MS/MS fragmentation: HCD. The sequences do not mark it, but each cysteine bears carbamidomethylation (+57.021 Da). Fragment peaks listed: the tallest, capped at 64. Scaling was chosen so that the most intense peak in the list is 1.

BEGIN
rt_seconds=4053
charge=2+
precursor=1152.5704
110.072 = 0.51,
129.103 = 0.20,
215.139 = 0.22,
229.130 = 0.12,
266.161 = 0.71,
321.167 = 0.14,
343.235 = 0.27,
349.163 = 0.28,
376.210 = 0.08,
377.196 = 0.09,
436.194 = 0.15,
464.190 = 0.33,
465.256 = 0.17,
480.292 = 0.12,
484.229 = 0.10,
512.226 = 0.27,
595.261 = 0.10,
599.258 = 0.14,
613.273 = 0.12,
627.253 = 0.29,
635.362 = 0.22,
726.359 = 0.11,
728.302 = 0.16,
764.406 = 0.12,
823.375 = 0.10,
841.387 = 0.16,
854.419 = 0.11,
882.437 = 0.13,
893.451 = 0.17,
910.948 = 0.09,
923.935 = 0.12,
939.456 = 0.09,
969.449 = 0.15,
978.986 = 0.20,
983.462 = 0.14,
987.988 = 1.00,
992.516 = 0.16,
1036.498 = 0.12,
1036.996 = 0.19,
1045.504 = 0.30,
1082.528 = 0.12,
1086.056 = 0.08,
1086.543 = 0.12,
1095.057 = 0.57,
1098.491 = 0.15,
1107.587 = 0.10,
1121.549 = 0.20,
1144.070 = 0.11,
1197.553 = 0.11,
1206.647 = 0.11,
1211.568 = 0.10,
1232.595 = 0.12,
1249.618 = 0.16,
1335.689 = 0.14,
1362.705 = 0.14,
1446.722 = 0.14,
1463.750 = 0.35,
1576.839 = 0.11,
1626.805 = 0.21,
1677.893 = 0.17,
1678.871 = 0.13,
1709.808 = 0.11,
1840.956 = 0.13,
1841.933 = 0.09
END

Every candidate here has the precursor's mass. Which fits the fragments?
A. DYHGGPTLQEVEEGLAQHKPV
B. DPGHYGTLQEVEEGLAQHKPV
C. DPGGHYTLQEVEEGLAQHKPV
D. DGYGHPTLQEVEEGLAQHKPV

DPGGHYTLQEVEEGLAQHKPV, candidate C. Matches among the b and y ions: 17 for A, 17 for B, 19 for C and 17 for D.

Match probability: 99%
Identified fragments:
immonium H: 110.072
y2: 215.139
int(HK): 266.161
y3: 343.235
int(PGGH): 349.163
a5: 436.194
b5: 464.190
int(AQHK): 465.256
y4: 480.292
int(PGGHY): 512.226
a6: 599.258
int(PGGHYT): 613.273
b6: 627.253
b7: 728.302
b8-H2O: 823.375
b8: 841.387
b9: 969.449
b19-H2O 2+: 1036.498
b19-NH3 2+: 1036.996
b19 2+: 1045.504
y20-H2O 2+: 1086.056
y20-NH3 2+: 1086.543
y20 2+: 1095.057
b10: 1098.491
y10: 1107.587
p-NH3 2+: 1144.070
b11: 1197.553
y11: 1206.647
y12: 1335.689
y13-NH3: 1446.722
y13: 1463.750
y14: 1576.839
y15: 1677.893
y16: 1840.956